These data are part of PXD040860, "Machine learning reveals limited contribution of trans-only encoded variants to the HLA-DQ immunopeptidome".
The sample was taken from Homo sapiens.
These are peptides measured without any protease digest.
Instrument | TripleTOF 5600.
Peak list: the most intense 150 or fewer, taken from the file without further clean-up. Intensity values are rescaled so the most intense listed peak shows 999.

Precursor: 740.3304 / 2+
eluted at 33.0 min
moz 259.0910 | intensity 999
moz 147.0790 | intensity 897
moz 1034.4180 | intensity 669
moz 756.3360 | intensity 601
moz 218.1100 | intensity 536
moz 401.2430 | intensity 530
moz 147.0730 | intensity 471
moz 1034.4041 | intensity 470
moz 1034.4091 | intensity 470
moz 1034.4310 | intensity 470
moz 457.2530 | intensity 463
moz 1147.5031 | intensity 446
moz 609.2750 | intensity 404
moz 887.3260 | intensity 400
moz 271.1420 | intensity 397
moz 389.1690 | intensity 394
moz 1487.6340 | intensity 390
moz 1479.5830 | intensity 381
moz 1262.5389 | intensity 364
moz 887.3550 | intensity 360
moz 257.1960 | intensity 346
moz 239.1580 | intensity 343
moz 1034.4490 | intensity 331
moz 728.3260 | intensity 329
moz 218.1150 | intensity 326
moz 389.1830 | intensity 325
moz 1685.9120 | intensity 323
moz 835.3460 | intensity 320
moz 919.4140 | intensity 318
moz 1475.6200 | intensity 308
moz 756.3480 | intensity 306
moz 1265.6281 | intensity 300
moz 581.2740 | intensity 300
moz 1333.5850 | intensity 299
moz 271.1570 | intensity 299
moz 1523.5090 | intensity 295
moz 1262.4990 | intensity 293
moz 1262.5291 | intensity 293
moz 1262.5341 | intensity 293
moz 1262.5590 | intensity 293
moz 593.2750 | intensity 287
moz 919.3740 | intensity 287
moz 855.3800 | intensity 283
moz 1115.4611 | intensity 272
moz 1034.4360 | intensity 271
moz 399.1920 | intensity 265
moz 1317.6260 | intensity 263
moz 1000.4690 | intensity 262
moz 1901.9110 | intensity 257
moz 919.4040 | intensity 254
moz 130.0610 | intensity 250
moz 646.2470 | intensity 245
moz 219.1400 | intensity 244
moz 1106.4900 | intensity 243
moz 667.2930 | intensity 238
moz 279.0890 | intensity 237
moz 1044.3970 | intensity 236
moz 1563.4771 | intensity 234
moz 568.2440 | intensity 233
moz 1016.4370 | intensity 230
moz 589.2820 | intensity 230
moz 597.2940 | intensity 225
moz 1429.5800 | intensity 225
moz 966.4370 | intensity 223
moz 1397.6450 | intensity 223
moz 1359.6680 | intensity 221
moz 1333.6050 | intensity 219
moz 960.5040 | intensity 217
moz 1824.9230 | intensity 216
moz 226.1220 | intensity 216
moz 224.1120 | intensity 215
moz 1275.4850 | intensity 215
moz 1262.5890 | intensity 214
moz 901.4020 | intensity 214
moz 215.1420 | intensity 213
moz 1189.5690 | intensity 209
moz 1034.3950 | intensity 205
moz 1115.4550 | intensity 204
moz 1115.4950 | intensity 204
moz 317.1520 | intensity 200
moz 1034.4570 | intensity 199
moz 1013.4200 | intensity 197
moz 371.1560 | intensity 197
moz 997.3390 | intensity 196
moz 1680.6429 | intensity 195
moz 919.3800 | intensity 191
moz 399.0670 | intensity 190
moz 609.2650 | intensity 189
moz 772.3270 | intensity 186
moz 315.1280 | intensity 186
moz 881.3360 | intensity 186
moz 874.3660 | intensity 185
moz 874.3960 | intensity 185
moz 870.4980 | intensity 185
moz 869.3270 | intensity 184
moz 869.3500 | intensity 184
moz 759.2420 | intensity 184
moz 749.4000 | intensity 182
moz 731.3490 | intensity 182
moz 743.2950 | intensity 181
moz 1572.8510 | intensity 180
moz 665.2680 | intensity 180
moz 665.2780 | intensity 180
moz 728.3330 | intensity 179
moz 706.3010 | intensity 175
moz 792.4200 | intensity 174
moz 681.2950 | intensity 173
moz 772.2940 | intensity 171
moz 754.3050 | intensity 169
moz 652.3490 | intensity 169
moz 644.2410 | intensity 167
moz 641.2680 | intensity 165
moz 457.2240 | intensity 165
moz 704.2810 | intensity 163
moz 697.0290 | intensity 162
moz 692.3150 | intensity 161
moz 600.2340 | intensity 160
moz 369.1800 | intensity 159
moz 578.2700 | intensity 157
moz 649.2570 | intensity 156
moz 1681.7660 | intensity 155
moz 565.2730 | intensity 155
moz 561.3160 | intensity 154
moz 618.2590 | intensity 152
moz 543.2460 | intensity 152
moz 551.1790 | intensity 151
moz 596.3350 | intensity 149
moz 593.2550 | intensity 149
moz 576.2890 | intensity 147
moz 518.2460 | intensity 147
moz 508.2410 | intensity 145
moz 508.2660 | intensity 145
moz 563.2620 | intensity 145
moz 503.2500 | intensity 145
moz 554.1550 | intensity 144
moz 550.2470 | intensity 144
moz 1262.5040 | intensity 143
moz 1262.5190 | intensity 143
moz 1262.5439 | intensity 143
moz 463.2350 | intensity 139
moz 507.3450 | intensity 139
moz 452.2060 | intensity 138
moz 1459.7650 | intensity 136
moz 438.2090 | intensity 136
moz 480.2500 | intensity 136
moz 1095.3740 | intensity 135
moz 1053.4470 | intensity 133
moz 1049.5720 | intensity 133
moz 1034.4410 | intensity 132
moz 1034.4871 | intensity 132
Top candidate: FPGSFGYYDIDAQ [0.90]
Modifications: none
Elemental formula: C70H90N14O22
Error: +7.3 ppm
Share of listed intensity explained: 14%
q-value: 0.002
Source protein: Alpha-galactosidase A (GLA, P06280)
Species: Homo sapiens
Stretches of unproven order: F1-S4, F5-G6
Explained peaks:
147.0790  y1
218.1150  y2
315.1280  y3-H2O
389.1830  b4
518.2460  b5-H2O
543.2460  y5-H2O
593.2750  b6
706.3010  y6-H2O
756.3360  b7
901.4020  b8-H2O
919.4040  b8
1016.4370  b9-H2O
1034.4310  b9
1147.5031  b10
1262.5341  b11
1333.5850  b12